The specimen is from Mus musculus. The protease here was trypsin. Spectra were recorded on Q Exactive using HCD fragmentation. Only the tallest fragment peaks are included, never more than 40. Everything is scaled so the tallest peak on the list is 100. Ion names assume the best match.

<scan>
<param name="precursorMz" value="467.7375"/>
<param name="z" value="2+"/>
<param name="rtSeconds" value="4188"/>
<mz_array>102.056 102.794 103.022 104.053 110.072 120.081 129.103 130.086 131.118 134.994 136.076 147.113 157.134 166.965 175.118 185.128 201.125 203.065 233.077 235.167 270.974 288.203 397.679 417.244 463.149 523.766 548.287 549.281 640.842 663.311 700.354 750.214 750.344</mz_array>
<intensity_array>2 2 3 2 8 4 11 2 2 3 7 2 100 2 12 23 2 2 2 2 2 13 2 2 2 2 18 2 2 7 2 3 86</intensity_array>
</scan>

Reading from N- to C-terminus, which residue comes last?
Arginine, symbol R.

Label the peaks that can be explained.
175.118 y1, 288.203 y2, 417.244 y3, 548.287 y4, 663.311 y5, 750.344 y6, 185.128 b2, 157.134 a2, 201.125 internal-IS, 203.065 internal-SD, 463.149 internal-SDME, 102.056 immonium E, 104.053 immonium M

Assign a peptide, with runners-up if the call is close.
AISDMELR (confidence 99%)